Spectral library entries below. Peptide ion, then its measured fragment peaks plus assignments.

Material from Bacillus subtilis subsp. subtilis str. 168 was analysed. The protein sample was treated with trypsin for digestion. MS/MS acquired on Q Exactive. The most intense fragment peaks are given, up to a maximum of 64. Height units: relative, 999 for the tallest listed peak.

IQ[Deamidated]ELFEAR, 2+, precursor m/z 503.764
102.055 | 88 "imm E"
110.072 | 109
112.630 | 32
120.081 | 878 "imm F"
124.752 | 34
127.051 | 68
129.102 | 455
130.087 | 162
131.118 | 305
136.076 | 164
143.118 | 155
147.113 | 213
158.063 | 67
158.093 | 38 "y1-NH3"
167.056 | 43
169.098 | 67
171.114 | 52
173.129 | 84
174.059 | 46
175.119 | 313 "y1"
183.113 | 68
185.165 | 635
186.125 | 75
192.070 | 88
197.129 | 92
199.108 | 63
201.124 | 94
208.097 | 100
213.160 | 68
215.139 | 413 "a2"
224.040 | 50
225.124 | 74 "b2-H2O"
227.104 | 51
229.129 | 43 "y2-NH3"
233.166 | 123 "internal LF-CO"
242.127 | 39
242.151 | 175
243.134 | 414 "b2"
246.156 | 561 "y2"
246.182 | 45
259.092 | 50 "internal Q[Deamidated]E"
261.160 | 67 "internal LF"
277.119 | 43 "internal FE"
299.064 | 74
314.136 | 40
375.201 | 112 "y3"
376.219 | 56
402.643 | 40
519.251 | 100
522.265 | 350 "y4"
543.315 | 72
553.801 | 36
607.308 | 76
632.339 | 50 "b5"
635.353 | 392 "y5"
746.381 | 49 "y6-H2O"
764.393 | 999 "y6"
794.404 | 375
875.421 | 113 "y7-H2O"
892.446 | 68
893.441 | 319 "y7"
Assignment confidence: 0.99

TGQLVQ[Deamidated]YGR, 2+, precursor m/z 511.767
101.071 | 999 "imm Q"
110.071 | 270
120.081 | 375
129.102 | 468
130.086 | 286
131.082 | 290 "a2"
136.076 | 235 "imm Y"
141.103 | 416
147.113 | 351
159.007 | 126
159.076 | 372 "b2"
169.097 | 342
175.119 | 504 "y1"
185.166 | 833 "internal LV-CO"
186.087 | 191 "internal GQ"
212.128 | 419
212.153 | 133
213.161 | 247 "internal LV"
232.140 | 160 "y2"
287.135 | 701 "b3"
395.202 | 342 "y3"
524.247 | 597 "y4"
623.316 | 995 "y5"
736.401 | 828 "y6"
Assignment confidence: 0.99